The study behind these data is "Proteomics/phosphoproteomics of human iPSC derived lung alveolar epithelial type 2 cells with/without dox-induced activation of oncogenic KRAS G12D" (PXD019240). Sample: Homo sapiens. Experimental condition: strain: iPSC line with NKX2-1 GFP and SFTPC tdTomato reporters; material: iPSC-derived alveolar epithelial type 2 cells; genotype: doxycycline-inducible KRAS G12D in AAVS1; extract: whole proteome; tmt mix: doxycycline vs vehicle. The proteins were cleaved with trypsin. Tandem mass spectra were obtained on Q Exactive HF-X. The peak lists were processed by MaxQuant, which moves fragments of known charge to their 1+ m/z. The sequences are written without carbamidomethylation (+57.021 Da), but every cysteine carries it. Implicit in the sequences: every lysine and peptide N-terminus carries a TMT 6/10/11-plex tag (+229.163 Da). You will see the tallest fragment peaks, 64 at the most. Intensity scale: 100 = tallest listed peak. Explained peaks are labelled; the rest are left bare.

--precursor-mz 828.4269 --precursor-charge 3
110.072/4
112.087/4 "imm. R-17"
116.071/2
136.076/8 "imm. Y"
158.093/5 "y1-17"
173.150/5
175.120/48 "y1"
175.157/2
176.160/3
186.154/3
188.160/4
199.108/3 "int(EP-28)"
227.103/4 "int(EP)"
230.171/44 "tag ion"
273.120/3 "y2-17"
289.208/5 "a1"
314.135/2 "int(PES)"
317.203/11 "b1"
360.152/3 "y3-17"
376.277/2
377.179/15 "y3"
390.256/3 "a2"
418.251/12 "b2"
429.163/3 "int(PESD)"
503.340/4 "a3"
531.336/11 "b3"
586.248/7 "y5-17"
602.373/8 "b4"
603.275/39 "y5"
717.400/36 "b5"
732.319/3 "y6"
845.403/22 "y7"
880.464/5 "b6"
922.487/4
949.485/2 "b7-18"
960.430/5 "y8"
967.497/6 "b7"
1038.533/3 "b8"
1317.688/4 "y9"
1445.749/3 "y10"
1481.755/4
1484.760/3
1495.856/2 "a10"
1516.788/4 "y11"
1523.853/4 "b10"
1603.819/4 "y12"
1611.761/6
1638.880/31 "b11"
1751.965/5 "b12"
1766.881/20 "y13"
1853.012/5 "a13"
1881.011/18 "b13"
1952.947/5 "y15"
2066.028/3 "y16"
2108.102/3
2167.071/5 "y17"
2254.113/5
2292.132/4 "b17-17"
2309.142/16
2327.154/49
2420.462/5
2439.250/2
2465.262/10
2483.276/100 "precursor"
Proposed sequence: STLADYSAQKDLEPESDR
Confidence in the match: secure
Mods: only the fixed ones
Formula: C100[13C]8H173N25[15N]2O39
Precursor error: -0.2 ppm
Matched intensity: 80%
Bonds covered: 15 of 17
Protein match: Apoptotic chromatin condensation inducer in the nucleus (ACIN1, Q9UKV3)
Protein's organism: Homo sapiens
Measured neutral mass: 2482.259 Da